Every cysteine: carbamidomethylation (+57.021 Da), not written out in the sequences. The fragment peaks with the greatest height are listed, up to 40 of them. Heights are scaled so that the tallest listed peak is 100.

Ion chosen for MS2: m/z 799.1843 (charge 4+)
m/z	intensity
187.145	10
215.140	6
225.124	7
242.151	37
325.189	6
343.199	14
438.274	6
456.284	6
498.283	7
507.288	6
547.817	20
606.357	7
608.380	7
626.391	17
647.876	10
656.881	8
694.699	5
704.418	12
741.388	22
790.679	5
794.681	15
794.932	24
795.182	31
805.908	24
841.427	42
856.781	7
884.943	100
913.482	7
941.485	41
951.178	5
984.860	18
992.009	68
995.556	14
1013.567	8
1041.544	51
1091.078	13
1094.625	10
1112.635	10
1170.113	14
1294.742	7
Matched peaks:
m/z 741.388: y13²⁺
m/z 805.908: y14²⁺ +E
m/z 841.427: y15²⁺ +A
m/z 884.943: y16²⁺ +S
m/z 941.485: y17²⁺ +I
m/z 992.009: y18²⁺ +T
m/z 1041.544: y19²⁺ +V
m/z 694.699: y19³⁺
m/z 1091.078: y20²⁺ +V
m/z 1170.113: y22²⁺ +GT
m/z 856.781: y24³⁺ +TQ
m/z 913.482: y26³⁺ +GL
m/z 951.178: y27³⁺ +L
m/z 984.860: y28³⁺ +T
m/z 242.151: b2 +LQ
m/z 343.199: b3 +T
m/z 456.284: b4 +L
m/z 626.391: b6 +GL
m/z 1013.567: b10
m/z 1112.635: b11 +V
m/z 225.124: b2-NH3
m/z 325.189: b3-H2O
m/z 438.274: b4-H2O
m/z 608.380: b6-H2O
m/z 995.556: b10-H2O
m/z 1094.625: b11-H2O
m/z 1294.742: b13-H2O
m/z 794.681: prec-H2O⁴⁺
m/z 794.932: prec-NH3⁴⁺
m/z 187.145: internal TL-CO
m/z 215.140: internal TL
m/z 795.182: prec-NH3⁴⁺ iso1
Peptide call: LQTLGLTQGTVVTISAEGEDEQKAVEHLVK [probable]
PTMs: none | Theoretical neutral mass: 3192.6878 Da | Error: +6.4 ppm | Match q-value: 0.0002 | Species: Escherichia coli | Measured neutral mass: 3192.708 Da | Residues whose order the peaks leave open: L1-Q2, G5-L6, T7-Q8, G9-T10, G18-K30

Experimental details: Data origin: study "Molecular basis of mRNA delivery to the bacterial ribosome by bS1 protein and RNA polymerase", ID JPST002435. Material from Escherichia coli was analysed. The study examines how the 30S ribosomal subunit is recruited to mRNAs by ribosomal protein bS1 and RNA polymerase, combining cryo-EM, single-molecule fluorescence and whole-cell cross-linking mass spectrometry. These runs are peptide size-exclusion fractions of one cross-linked E. coli sample enriched by RNA polymerase (RpoB) pull-down, each injected once or twice. The sample: fraction: peptide SEC fraction 6. Digested with trypsin. Note that the data were acquired on Orbitrap Fusion Lumos with HCD fragmentation.